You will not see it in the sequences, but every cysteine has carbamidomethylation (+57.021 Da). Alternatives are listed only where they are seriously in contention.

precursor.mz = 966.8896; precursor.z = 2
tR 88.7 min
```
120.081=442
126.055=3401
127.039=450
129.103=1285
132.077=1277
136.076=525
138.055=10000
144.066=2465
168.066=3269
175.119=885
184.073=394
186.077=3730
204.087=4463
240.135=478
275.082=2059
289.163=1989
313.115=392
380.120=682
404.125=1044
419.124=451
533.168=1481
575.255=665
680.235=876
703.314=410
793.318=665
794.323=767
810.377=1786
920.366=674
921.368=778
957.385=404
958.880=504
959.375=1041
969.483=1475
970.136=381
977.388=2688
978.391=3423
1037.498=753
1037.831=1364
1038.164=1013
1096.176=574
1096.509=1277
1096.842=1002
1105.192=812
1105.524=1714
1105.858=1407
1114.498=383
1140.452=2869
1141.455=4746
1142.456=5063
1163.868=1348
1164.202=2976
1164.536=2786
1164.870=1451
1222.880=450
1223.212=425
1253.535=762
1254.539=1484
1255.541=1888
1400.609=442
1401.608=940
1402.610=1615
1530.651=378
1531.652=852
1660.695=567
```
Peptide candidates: {"NCEEFIYGGCQGNDNR": "high"}
Modified residues: only the fixed ones
Formula: C77H113N25O30S2
Calculated mass: 1931.7527 Da
Precursor mass error: +6.2 ppm
Matched intensity: 20%
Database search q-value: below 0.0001
Labelled peaks: 175.119 -> y1 | 289.163 -> y2 | 575.255 -> y5 | 703.314 -> y6 | 920.366 -> y8 | 977.388 -> y9 | 1140.452 -> y10 | 1253.535 -> y11 | 1400.609 -> y12 | 275.082 -> b2 | 404.125 -> b3 | 533.168 -> b4 | 680.235 -> b5 | 793.318 -> b6 | 959.375 -> y9-18 | 120.081 -> immonium F | 136.076 -> immonium Y | 921.368 -> y8 M+1

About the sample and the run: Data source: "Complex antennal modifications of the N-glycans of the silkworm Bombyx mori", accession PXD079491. In terms of species, the sample is from Bombyx mori. Recorded for this sample: extract: HILIC glycopeptide enrichment, trypsin in-solution digest. Protease: trypsin. Spectra were acquired by HCD fragmentation; the instrument was Q Exactive HF.